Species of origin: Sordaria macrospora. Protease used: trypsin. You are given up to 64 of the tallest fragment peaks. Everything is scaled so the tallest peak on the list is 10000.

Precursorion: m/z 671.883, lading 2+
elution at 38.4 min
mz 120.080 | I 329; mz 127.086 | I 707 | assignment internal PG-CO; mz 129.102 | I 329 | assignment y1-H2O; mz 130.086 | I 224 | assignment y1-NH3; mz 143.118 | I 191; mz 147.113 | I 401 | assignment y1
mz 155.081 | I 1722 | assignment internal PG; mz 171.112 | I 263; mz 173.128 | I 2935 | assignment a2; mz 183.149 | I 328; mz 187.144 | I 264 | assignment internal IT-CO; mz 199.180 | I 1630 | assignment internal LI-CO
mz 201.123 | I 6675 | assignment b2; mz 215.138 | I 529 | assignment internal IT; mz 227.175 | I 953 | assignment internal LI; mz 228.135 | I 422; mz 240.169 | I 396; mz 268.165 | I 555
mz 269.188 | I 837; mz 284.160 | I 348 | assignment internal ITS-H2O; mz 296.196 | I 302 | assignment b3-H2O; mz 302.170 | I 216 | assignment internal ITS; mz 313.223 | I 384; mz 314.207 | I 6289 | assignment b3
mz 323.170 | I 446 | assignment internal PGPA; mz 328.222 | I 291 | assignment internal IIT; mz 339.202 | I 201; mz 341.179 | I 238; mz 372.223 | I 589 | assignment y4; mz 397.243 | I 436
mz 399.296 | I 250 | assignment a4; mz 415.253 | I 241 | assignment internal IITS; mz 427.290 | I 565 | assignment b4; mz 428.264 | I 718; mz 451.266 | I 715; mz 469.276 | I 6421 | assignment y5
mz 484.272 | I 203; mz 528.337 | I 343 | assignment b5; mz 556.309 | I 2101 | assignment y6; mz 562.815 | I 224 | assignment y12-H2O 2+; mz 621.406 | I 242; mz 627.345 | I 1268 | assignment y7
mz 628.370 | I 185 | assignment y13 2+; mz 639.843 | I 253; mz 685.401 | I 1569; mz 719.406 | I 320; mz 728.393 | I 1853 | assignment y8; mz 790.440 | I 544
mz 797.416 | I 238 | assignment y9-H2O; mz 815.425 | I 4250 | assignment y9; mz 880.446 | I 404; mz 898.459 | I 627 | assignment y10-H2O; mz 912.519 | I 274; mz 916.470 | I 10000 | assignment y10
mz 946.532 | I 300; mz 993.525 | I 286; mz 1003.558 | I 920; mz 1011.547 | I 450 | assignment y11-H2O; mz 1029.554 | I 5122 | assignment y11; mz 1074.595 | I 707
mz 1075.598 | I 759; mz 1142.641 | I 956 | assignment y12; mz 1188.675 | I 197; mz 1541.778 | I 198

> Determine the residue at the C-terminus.
Lysine, written K.

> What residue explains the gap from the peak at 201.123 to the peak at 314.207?
With a residue mass of 113.084, leucine or isoleucine (L/I) matches the gap of 113.084.

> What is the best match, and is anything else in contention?
SLIITSTASPGPAK (near certain)

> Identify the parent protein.
Beta-glucosidase cel3A (SMACR_05638, A0A8S8ZIP8), residues 608 to 621.